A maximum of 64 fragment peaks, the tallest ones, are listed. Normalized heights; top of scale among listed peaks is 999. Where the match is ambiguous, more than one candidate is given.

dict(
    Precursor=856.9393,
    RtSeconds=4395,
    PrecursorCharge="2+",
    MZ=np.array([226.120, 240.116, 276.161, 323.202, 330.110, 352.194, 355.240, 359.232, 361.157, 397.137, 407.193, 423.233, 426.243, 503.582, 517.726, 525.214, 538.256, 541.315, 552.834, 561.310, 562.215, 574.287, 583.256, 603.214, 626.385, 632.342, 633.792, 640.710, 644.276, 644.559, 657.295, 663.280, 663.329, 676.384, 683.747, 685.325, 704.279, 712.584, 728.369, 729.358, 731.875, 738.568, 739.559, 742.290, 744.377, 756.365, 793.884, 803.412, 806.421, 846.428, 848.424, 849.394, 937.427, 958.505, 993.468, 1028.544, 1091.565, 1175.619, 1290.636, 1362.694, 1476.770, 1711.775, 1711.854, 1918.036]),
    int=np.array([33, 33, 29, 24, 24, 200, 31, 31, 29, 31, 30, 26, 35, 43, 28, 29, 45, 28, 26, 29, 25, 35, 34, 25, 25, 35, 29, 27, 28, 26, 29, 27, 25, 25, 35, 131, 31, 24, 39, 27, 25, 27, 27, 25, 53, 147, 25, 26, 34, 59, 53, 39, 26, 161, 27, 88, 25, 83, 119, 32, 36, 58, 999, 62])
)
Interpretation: THIADFAPEVAWVTR [high]
Mods: none
Formula: C79H117N21O22
Calculated mass: 1711.8682 Da
Organism: Bos taurus
Ions assigned: 352.194 b3; 756.365 b7; 685.325 b6; 1290.636 y11; 1028.544 y9; 1175.619 y10; 848.424 prec-NH3++; 538.256 b5; 728.369 a7; 632.342 y5; 806.421 y14++; 276.161 y2; 561.310 y4; 729.358 y13-NH3++; 423.233 b4

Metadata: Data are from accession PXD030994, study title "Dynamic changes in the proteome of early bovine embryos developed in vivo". In terms of species, the sample is from Bos taurus. Recorded for this sample: strain: Holstein (donor dams); material: pooled embryos; setting: developed in vivo; time: blastocyst. Proteolysis was carried out with trypsin. Acquisition was done on timsTOF Pro.